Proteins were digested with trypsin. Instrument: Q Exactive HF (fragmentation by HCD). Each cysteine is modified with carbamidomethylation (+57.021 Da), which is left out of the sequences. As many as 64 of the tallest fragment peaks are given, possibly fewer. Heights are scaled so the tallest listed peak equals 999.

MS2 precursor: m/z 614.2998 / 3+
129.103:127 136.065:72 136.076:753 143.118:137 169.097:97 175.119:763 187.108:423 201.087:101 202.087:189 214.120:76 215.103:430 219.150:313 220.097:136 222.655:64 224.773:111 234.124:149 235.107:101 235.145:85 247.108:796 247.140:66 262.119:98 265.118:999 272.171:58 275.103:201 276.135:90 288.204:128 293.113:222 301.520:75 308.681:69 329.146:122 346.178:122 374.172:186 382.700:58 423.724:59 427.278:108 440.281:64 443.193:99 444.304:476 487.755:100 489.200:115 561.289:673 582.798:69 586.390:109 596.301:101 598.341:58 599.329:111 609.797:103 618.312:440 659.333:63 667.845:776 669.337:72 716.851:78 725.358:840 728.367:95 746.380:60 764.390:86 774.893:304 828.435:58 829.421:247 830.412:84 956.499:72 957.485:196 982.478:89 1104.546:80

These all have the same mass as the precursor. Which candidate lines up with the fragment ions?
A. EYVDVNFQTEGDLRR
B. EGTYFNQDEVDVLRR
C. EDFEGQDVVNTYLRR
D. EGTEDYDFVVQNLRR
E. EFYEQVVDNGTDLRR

Choice A, EYVDVNFQTEGDLRR. The b and y ions that match come to 12 for A, 3 for B, 3 for C, 3 for D and 3 for E.

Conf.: almost certain
Ions assigned:
175.119 → y1+
444.304 → y3+
222.655 → y3++
308.681 → y5++
423.724 → y7++
487.755 → y8++
561.289 → y9++
618.312 → y10++
667.845 → y11++
725.358 → y12++
774.893 → y13++
293.113 → b2+
427.278 → y3-NH3+
598.341 → y5-H2O+
599.329 → y5-NH3+
728.367 → y6-NH3+
828.435 → y7-H2O+
829.421 → y7-NH3+
956.499 → y8-H2O+
1104.546 → y9-NH3+
609.797 → y10-NH3++
659.333 → y11-NH3++
716.851 → y12-NH3++
275.103 → b2-H2O+
374.172 → b3-H2O+
489.200 → b4-H2O+
265.118 → a2+
187.108 → internal VD-CO
214.120 → internal VN
215.103 → internal VD
234.124 → internal NF-CO
262.119 → internal NF
276.135 → internal FQ
329.146 → internal DVN
136.076 → imm Y